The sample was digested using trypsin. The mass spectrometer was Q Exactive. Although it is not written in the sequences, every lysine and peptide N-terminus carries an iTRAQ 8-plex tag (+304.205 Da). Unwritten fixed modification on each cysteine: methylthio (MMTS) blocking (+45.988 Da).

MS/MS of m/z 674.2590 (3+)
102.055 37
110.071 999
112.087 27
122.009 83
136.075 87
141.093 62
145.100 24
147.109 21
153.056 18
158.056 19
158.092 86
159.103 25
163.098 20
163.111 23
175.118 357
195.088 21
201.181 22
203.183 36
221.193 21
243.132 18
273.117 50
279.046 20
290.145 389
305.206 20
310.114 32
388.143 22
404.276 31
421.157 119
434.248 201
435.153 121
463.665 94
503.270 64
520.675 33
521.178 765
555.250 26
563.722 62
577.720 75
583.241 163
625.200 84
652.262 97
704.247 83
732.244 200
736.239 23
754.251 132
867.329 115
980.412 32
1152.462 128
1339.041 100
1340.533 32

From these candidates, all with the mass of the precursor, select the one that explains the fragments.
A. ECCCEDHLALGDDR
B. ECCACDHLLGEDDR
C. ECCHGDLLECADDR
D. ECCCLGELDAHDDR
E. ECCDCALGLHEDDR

Choice C (ECCHGDLLECADDR). b and y ions matched to peaks: 5 for A, 5 for B, 14 for C, 5 for D and 5 for E.

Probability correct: 0.99
Assignments:
102.055 imm E
110.071 imm H
112.087 imm R-17
158.092 y1-17
175.118 y1
195.088 internal-HG
243.132 internal-LE
273.117 y2-17
279.046 internal-EC
290.145 y2
310.114 internal-HGD
388.143 y3-17
434.248 b1
435.153 b4^2
463.665 b5^2
521.178 b6^2
555.250 a2
577.720 b7^2
583.241 b2
625.200 y5
704.247 a3
732.244 b3
736.239 y6-18
754.251 y6
867.329 y7
980.412 y8
1152.462 y10